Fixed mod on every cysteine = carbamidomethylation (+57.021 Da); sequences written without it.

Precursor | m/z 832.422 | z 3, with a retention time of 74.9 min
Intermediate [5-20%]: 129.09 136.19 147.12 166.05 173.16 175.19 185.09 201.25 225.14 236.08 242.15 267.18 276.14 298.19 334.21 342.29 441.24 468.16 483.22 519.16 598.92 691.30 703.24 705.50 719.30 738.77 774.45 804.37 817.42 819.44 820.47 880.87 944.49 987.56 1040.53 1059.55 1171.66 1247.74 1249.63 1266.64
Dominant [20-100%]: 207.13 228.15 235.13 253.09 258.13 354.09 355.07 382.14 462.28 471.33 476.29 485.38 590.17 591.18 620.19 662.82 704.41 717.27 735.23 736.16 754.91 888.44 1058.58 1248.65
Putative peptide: DHEHTDPHVQQIAVAILDSLEK
Confidence: 0.99
Modified residues: none
Calculated monoisotopic mass: 2494.2452 Da
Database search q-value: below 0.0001
From protein: Protein zyg-11 homolog B (ZYG11B, Q9C0D3)
Residues: 703-724
Species: Homo sapiens
Neutral mass: 2494.244 Da
Order taken from the database: D1-H2, P7-H8, V9-Q10, L17-D18
Identified fragments: 129.09 y1-H2O, 147.12 y1, 225.14 a2, 235.13 b2-H2O, 253.09 b2, 258.13 y2-H2O, 276.14 y2, 354.09 a3, 382.14 b3, 476.29 y4, 485.38 b8++, 519.16 b4, 598.92 b10++, 620.19 b5, 662.82 b11++, 703.24 b19+++, 704.41 y6, 705.50 y6 M+1, 717.27 b6-H2O, 719.30 b12++, 735.23 b6, 736.16 b6 M+1, 754.91 b13++, 804.37 b14++, 817.42 y7, 880.87 y16++, 888.44 y8, 987.56 y9, 1040.53 y10-H2O, 1058.58 y10, 1059.55 y10 M+1, 1171.66 y11

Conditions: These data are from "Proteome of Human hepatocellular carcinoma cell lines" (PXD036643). Sampled organism(s): Homo sapiens. Conditions of this sample: run type: fraction series; strain: HCCLM3; material: cultured cells; health: hepatocellular carcinoma; medium: DMEM with 10% fetal bovine serum; extract: whole-cell lysate tryptic peptides, high-pH reversed-phase fractionated; fraction: 5. Proteins were proteolysed with trypsin. Instrument used: Q Exactive HF. Fragmentation used: HCD. Fragment m/z values are accurate only to about 0.5.